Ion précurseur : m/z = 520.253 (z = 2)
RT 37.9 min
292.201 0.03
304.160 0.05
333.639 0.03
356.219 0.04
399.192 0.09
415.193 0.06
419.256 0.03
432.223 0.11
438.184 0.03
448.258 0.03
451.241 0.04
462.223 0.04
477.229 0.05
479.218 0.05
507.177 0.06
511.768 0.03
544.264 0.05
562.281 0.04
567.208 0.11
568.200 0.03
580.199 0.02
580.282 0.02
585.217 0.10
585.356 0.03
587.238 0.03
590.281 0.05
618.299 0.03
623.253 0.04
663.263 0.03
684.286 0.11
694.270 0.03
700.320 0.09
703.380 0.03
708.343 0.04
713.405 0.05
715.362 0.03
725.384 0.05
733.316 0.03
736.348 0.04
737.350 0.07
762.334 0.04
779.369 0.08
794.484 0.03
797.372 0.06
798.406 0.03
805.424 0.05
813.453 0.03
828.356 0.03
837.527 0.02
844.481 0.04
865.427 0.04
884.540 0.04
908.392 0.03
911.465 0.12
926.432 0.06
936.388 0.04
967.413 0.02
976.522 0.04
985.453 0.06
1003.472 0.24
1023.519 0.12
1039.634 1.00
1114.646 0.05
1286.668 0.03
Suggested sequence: LELVEQER with an aluminium ion in place of three protons (+23.958 Da); the site is not settled
Conf.: strong, 90%
Protein: Periplakin (PPL, O60437)
Protein positions: 1193-1200
Taxon: Homo sapiens
Precursor neutral mass: 1038.491 Da
Interpreted peaks:
292.201 0.03 (n/a)
304.160 0.05 (y2)
333.639 0.03 (y5-H2O²⁺)
356.219 0.04 (b3)
399.192 0.09 (y6²⁺)
415.193 0.06 (y3-NH3)
419.256 0.03 (n/a)
432.223 0.11 (y3)
438.184 0.03 (n/a)
448.258 0.03 (n/a)
451.241 0.04 (n/a)
462.223 0.04 (n/a)
477.229 0.05 (n/a)
479.218 0.05 (n/a)
507.177 0.06 (n/a)
511.768 0.03 (n/a)
544.264 0.05 (n/a)
562.281 0.04 (n/a)
567.208 0.11 (y4-H2O)
568.200 0.03 (y4-NH3)
580.199 0.02 (n/a)
580.282 0.02 (n/a)
585.217 0.10 (y4)
585.356 0.03 (n/a)
587.238 0.03 (n/a)
590.281 0.05 (b5-H2O)
618.299 0.03 (n/a)
623.253 0.04 (n/a)
663.263 0.03 (n/a)
684.286 0.11 (y5)
694.270 0.03 (n/a)
700.320 0.09 (n/a)
703.380 0.03 (n/a)
708.343 0.04 (n/a)
713.405 0.05 (n/a)
715.362 0.03 (n/a)
725.384 0.05 (n/a)
733.316 0.03 (n/a)
736.348 0.04 (b6)
737.350 0.07 (n/a)
762.334 0.04 (n/a)
779.369 0.08 (y6-H2O)
794.484 0.03 (n/a)
797.372 0.06 (y6)
798.406 0.03 (n/a)
805.424 0.05 (n/a)
813.453 0.03 (n/a)
828.356 0.03 (n/a)
837.527 0.02 (n/a)
844.481 0.04 (n/a)
865.427 0.04 (n/a)
884.540 0.04 (n/a)
908.392 0.03 (y7-H2O)
911.465 0.12 (n/a)
926.432 0.06 (y7)
936.388 0.04 (n/a)
967.413 0.02 (n/a)
976.522 0.04 (n/a)
985.453 0.06 (n/a)
1003.472 0.24 (n/a)
1023.519 0.12 (n/a)
1039.634 1.00 (n/a)
1114.646 0.05 (n/a)
1286.668 0.03 (n/a)

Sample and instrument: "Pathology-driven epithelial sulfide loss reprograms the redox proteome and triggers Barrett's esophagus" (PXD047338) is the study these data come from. The origin of the sample is Homo sapiens. Sample conditions: material: esophageal biopsy. The digest was prepared with trypsin. For these measurements the instrument was timsTOF Pro 2.